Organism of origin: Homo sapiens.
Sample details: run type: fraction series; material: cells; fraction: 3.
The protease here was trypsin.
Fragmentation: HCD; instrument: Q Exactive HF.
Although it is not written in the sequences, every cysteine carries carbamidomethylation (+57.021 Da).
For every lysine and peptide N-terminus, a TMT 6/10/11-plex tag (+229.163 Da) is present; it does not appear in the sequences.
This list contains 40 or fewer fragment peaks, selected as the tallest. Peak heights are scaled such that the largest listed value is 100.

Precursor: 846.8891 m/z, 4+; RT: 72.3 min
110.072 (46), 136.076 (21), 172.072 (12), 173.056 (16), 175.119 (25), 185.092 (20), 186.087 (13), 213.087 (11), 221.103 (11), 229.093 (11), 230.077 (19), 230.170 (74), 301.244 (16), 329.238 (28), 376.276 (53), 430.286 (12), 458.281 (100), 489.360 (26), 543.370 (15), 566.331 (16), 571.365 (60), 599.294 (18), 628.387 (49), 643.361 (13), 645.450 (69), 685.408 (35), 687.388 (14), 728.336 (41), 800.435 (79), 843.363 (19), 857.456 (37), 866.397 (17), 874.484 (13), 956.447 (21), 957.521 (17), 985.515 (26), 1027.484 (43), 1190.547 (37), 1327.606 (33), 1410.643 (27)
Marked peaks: Imm-H = 110.072, Imm-Y = 136.076, int. GD = 173.056, y1 = 175.119, int. PS = 185.092, int. GQ = 186.087, int. GGD = 230.077, tag ion = 230.170, a1 = 301.244, b1 = 329.238, a2 = 430.286, b2 = 458.281, a3 = 543.370, b3 = 571.365, y4 = 599.294, b4 = 628.387, b5 = 685.408, y5 = 728.336, b6 = 800.435, y6 = 843.363, b7 = 857.456, y7 = 956.447, a8 = 957.521, b8 = 985.515, y8 = 1027.484, y9 = 1190.547, y10 = 1327.606, y11-64 = 1410.643
ID: VEIGGDGQTTDGTEPSHM[+15.9949]HYALDENYFR 99%
Mods: oxidation on M18
Formula: C142[13C]4H215N38[15N]O52S
Theoretical neutral mass: 3383.5204 Da
Bond coverage: 16 of 27
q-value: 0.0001
Organism: Homo sapiens
Order taken from the database: T9-M18, N25-F27